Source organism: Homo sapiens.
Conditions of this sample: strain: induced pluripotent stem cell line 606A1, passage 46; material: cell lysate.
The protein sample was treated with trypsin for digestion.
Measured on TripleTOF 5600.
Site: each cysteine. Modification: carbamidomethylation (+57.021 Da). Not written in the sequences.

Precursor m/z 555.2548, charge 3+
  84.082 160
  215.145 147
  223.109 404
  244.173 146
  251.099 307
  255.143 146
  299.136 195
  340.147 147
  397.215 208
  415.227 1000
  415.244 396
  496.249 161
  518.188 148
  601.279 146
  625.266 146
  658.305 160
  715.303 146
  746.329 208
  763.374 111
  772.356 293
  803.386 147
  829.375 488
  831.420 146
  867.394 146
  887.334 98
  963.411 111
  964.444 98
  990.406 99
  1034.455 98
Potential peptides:
  SYLSGGAGAAGGGGADPGNK (fairly high, 90%)
Chemical formula: C68H106N22O27; Calculated mass: 1662.7598 Da; Matched intensity: 52%; Bond coverage: 6 of 19; Protein's organism: Homo sapiens; Residues the ladder does not order: S1-Y2, L3-A10, A15-D16, P17-K20
Assigned peaks:
ion	m/z
y4	415.227
y6	601.279
y7	658.305
y9	772.356
y10	829.375
b2	251.099
y4-H2O	397.215
b9-H2O	746.329
a2	223.109